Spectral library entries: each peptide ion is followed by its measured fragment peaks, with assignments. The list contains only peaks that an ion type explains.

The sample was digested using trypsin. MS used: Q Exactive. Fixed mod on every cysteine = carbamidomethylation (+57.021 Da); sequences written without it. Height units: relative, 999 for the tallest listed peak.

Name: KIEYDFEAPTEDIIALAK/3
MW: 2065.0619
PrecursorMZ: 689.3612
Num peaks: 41
102.055 546 immonium E
120.081 999 immonium F
129.102 782 y1-H2O+
130.086 198 y1-NH3+
136.075 221 immonium Y
147.112 336 y1+
157.133 72 int. IA-CO
169.097 63 int. AP
171.113 259 int. PT-CO
181.097 72 int. PT-H2O
185.128 103 int. IA
199.107 214 int. PT
201.122 75 y2-NH3+
214.189 50 a2+
218.149 302 y2+
229.117 67 int. DI
235.106 87 int. DF-CO
263.102 57 int. DF
277.115 62 int. FE
279.094 43 int. YD
331.234 138 y3+
342.204 74 int. DII
371.231 68 b3+
402.269 145 y4+
413.235 107 int. DIIA
443.177 329 int. PTED
515.349 62 y5+
534.295 74 b4+
538.253 82 b9-H2O++
555.206 72 int. EYDF
556.256 71 int. PTEDI
628.442 75 y6+
649.315 385 b5+
743.463 249 y7+
796.380 243 b6+
872.501 283 y8+
907.419 77 b7-H2O+
925.427 163 b7+
973.542 477 y9+
996.466 123 b8+
1070.599 378 y10+
Assignment confidence: 99%

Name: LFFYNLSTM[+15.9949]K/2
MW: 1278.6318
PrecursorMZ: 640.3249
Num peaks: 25
120.081 999 immonium F
129.103 87 y1-H2O+
130.087 22 y1-NH3+
136.076 161 immonium Y
147.113 44 y1+
183.113 20 int. LS-H2O
200.140 20 int. NL-CO
201.124 39 int. LS
228.134 19 int. NL
230.150 28 y2-CH4SO+
233.165 299 a2+
261.160 147 b2+
278.114 47 int. YN
294.148 31 y2+
331.198 55 y3-CH4SO+
395.196 24 y3+
418.230 83 y4-CH4SO+
425.181 28 int. FYN
482.224 50 y4+
595.311 21 y5+
645.358 51 y6-CH4SO+
709.355 17 y6+
808.414 42 y7-CH4SO+
872.414 28 y7+
955.485 84 y8-CH4SO+
Assignment confidence: 99%

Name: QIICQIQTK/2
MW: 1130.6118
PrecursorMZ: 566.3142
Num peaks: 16
101.071 390 a1+
129.102 674 y1-H2O+
130.087 143 y1-NH3+
133.044 157 immonium C(cam)
147.113 232 y1+
214.155 999 a2+
224.139 160 b2-H2O+
248.161 206 y2+
358.211 371 y3-H2O+
359.194 251 y3-NH3+
376.219 201 y3+
402.181 431 int. ICQ
489.310 189 y4+
515.263 173 b4+
777.389 545 y6+
890.471 299 y7+
Assignment confidence: 99%